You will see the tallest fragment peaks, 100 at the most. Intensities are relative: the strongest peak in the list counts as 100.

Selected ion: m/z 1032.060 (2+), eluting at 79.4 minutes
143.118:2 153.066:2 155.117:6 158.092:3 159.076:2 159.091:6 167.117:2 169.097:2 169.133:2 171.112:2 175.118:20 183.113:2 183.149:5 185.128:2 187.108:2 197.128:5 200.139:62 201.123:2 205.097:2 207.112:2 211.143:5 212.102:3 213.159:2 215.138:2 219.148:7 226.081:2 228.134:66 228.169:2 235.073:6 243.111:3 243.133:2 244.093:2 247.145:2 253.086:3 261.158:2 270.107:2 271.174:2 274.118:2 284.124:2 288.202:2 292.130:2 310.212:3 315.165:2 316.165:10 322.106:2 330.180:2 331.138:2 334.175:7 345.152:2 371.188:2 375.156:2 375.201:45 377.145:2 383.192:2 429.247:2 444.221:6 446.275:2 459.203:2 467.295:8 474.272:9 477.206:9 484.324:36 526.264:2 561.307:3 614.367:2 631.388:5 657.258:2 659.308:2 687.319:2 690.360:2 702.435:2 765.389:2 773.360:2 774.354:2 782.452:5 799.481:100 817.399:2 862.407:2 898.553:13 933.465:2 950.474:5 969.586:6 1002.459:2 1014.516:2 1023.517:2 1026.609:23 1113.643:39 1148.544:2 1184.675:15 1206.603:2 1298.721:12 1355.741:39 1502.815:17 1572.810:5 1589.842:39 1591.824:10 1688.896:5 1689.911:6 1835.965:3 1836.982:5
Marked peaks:
y1: 175.118
y2: 288.202
y4: 484.324
y5: 631.388
y6: 702.435
y7: 799.481
y8: 898.553
y9: 969.586
y10: 1026.609
y11: 1113.643
y12: 1184.675
y13: 1298.721
y14: 1355.741
y15: 1502.815
y16: 1589.842
y17: 1688.896
y18: 1835.965
b2: 228.134
b3: 375.201
b4: 474.272
b5: 561.307
b7: 765.389
b9: 950.474
y1-NH3: 158.092
y2-NH3: 271.174
y4-NH3: 467.295
y5-NH3: 614.367
y7-NH3: 782.452
y16-NH3: 1572.810
b6-H2O: 690.360
b8-NH3: 862.407
b12-NH3: 1148.544
a2: 200.139
a4: 446.275
int. AV-CO: 143.118
int. AS: 159.076
int. PA: 169.097
int. VP-CO: 169.133
int. AV: 171.112
int. VS: 187.108
int. VP: 197.128
int. FG: 205.097
int. VL: 213.159
int. FV-CO: 219.148
int. FV: 247.145
int. IF: 261.158
int. SFG-H2O: 274.118
int. SFG: 292.130
int. PVL: 310.212
int. SGAV: 315.165
int. PAF: 316.165
int. FVS: 334.175
y17 M+1: 1689.911
y18 M+1: 1836.982
Match: (cam)-GIFVSFGNASGAVPAFPVLR
How sure: moderate
Neutral mass: 2062.105 Da

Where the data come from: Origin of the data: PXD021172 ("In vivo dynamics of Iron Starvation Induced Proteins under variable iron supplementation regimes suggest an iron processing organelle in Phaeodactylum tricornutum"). The sample derives from Phaeodactylum tricornutum. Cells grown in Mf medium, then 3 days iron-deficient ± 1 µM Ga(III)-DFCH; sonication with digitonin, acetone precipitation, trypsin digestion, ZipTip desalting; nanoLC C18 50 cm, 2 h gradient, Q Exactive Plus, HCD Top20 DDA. Sample details: material: cells. The proteins had been digested by trypsin. Mass spectrometer: Q Exactive Plus.